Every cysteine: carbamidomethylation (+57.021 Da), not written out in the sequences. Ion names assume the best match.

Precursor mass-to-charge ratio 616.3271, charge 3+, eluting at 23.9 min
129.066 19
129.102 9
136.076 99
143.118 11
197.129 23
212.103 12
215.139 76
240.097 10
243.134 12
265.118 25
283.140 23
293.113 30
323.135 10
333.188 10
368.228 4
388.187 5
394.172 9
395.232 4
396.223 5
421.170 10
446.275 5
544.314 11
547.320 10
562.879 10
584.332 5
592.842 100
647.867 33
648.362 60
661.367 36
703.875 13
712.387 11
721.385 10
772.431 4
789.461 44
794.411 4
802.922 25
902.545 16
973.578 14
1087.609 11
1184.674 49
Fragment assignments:
136.076 → imm(Y)
212.103 → int(PN)
215.139 → a2
243.134 → b2
265.118 → int(YE-28)
283.140 → int(PNA)
293.113 → int(YE)
333.188 → y3
388.187 → b3-18
395.232 → y7^2+
396.223 → int(PNAI)
421.170 → int(YEQ)
446.275 → y4
544.314 → y10^2+
547.320 → y5
584.332 → y11-17^2+
592.842 → y11^2+
647.867 → y12-18^2+
648.362 → y12-17^2+
661.367 → y6
712.387 → y13-18^2+
721.385 → y13^2+
772.431 → y7-17
789.461 → y7
794.411 → y14-17^2+
802.922 → y14^2+
902.545 → y8
973.578 → y9
1184.674 → y11
Best match: EIYEQPNAIKNTLTGR - near certain, 99%
Modified residues: none | Monoisotopic mass: 1845.9585 Da | Precursor mass error: +0.5 ppm | Explained intensity: 85%

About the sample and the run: The protease used was trypsin. For these measurements the instrument was Q Exactive and fragmentation was done by HCD.